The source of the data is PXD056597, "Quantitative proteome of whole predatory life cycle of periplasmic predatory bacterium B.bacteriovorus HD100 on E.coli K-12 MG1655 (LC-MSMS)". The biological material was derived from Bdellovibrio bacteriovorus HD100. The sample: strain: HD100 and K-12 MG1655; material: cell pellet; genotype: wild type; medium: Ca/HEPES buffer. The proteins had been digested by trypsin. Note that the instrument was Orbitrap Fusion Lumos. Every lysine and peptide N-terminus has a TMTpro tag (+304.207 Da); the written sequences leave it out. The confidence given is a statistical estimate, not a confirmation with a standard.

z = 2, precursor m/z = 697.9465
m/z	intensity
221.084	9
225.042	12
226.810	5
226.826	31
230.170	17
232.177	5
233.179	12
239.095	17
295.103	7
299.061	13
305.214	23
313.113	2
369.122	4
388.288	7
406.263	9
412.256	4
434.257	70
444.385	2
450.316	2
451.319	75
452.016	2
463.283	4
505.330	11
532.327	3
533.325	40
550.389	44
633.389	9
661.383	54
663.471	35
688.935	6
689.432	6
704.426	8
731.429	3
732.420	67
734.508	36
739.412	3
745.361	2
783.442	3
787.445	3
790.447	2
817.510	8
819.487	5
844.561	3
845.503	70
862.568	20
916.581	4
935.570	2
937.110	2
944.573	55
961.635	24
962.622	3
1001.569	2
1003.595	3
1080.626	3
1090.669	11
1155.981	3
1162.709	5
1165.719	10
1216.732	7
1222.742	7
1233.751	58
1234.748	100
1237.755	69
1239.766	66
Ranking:
1. EVQALVK: 0.50
2. EVQAIVK: 0.50
Leucine and isoleucine cannot be told apart here.
Measured neutral mass: 1393.878 Da
Identified fragments (best match): 305.21 -> tag ion; 406.26 -> a1; 412.26 -> int VQAL; 434.26 -> b1; 451.32 -> y1; 505.33 -> a2; 533.33 -> b2; 550.39 -> y2; 633.39 -> a3; 661.38 -> b3; 663.47 -> y3; 688.94 -> parent-H2O^2+; 689.43 -> parent-NH3^2+; 704.43 -> a4; 732.42 -> b4; 734.51 -> y4; 817.51 -> a5; 845.50 -> b5; 862.57 -> y5; 916.58 -> a6; 944.57 -> b6; 961.64 -> y6